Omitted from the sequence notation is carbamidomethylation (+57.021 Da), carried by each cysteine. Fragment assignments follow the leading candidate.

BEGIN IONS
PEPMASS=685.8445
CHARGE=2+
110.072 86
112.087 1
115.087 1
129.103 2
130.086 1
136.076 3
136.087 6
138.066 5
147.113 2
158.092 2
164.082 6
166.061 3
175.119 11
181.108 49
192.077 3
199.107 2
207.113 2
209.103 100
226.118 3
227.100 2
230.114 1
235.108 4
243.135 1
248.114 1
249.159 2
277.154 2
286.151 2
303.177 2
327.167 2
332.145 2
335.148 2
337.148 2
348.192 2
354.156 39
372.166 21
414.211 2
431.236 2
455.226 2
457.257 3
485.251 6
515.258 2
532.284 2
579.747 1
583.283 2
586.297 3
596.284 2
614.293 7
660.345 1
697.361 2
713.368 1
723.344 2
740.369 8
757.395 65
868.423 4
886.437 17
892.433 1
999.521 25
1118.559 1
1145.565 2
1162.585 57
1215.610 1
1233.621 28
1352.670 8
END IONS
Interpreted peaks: y1 = 175.119 | y2 = 303.177 | y3 = 431.236 | y4 = 532.284 | y5 = 660.345 | y6 = 757.395 | y7 = 886.437 | y8 = 999.521 | y9 = 1162.585 | y10 = 1233.621 | b2 = 209.103 | b3 = 372.166 | b4 = 485.251 | b5 = 614.293 | y1-NH3 = 158.092 | y2-NH3 = 286.151 | y3-NH3 = 414.211 | y4-NH3 = 515.258 | y6-NH3 = 740.369 | y7-H2O = 868.423 | y9-NH3 = 1145.565 | y10-H2O = 1215.610 | b3-H2O = 354.156 | b5-H2O = 596.284 | a2 = 181.108 | a4 = 457.257 | a5 = 586.297 | AY-CO internal = 207.113 | PQ internal = 226.118 | QT internal = 230.114 | AY internal = 235.108 | LE internal = 243.135 | YL-CO internal = 249.159 | YL internal = 277.154 | PQT internal = 327.167 | AYL internal = 348.192 | PQTQ internal = 455.226 | PQTQQ internal = 583.283 | immonium H = 110.072 | immonium R-NH3 = 112.087 | immonium Y = 136.076
Best match: HAYLEPQTQQR
Certainty: very strong, 99%
Other candidates: -
PTMs: none
Precursor mass error: +0.4 ppm
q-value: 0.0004
Peptide ends: one end was not made by the enzyme

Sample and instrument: Organisms in this study: Spodoptera frugiperda and Trichoplusia ni. Recorded for this sample: strain: Sf21; material: cells; extract: tryptic peptides, high pH reversed-phase prefractionated; method: MaxQuant Andromeda peak list, HCD FTMS. Protein digestion was performed with trypsin. Peaks come from MaxQuant's processed lists, in which most multiply charged fragments are given as 1+.